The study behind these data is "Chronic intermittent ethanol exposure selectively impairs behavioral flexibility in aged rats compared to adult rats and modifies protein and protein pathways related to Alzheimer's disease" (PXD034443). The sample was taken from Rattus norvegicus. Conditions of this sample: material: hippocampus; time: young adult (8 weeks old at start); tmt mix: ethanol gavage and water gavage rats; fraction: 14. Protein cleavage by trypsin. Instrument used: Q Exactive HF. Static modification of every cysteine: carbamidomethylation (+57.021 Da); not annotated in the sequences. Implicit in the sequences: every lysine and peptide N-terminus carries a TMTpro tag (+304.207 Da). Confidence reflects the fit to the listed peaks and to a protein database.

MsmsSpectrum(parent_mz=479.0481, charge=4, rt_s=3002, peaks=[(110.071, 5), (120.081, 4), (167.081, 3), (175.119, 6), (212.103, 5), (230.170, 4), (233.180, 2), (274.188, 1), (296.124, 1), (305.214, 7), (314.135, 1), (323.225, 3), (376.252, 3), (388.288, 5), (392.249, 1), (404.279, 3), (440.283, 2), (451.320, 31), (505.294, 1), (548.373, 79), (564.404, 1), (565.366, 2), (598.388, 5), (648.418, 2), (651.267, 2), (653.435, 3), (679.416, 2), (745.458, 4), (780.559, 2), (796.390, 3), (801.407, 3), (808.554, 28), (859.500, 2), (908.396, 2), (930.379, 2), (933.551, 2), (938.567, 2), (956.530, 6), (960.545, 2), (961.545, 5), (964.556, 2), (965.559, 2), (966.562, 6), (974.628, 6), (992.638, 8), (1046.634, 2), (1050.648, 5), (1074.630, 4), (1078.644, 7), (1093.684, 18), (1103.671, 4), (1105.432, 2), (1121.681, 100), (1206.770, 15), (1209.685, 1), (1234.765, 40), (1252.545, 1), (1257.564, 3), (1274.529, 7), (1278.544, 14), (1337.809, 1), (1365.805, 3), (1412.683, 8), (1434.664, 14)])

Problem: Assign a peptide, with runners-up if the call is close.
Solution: AKPSELMPK (99%)

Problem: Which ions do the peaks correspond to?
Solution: y1 at 451.320, y2 at 548.373, y3 at 679.416, b1 at 376.252, b2 at 808.554, b4 at 992.638, b5 at 1121.681, b6 at 1234.765, b7 at 1365.805, b4-H2O at 974.628, b5-H2O at 1103.671, a2 at 780.559, a5 at 1093.684, a6 at 1206.770, a7 at 1337.809, int(PSE-H2O) at 296.124, int(PSE) at 314.135, intact tag at 305.214

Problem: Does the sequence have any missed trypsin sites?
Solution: None present.

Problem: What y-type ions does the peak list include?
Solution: y1, y2 and y3.